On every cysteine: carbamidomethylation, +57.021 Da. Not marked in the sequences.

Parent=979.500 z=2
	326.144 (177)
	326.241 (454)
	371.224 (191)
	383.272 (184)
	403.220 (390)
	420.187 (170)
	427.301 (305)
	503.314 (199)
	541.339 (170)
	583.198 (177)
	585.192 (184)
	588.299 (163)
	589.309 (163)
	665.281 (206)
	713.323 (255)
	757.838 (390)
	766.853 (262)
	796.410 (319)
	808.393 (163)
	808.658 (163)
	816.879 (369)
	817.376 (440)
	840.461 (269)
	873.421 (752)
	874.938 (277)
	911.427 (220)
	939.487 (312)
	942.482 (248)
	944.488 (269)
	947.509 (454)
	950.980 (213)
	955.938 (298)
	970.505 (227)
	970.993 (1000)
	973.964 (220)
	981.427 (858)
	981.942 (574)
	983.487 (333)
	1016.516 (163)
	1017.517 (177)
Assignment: IVITGTNNEPLM(+15.99)AGQDIR, probability 0.60
Observed mass: 1956.985 Da
Assignments: 1016.516 [y9]; 816.879 [y15^2]; 873.421 [y16^2 +I]; 326.241 [b3 +IVI]; 942.482 [b9]; 757.838 [y14-NH3^2]; 796.410 [b8-NH3]; 371.224 [int VITG]; 817.376 [y15^2 13C]; 1017.517 [y9 13C]

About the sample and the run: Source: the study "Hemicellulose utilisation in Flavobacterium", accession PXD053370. The specimen is from Flavobacterium sp. F52. Whole-cell proteomics of Flavobacterium strains grown on xyloglucan versus glucose as sole carbon source to identify the machinery for xyloglucan utilisation. Triplicate cultures were compared by label-free quantification, revealing an induced polysaccharide utilisation locus (XyGUL). Sample conditions: strain: DSM2064 (UW101); material: whole cells; medium: minimal A medium with xyloglucan. Digest: trypsin. Instrument: Orbitrap Fusion.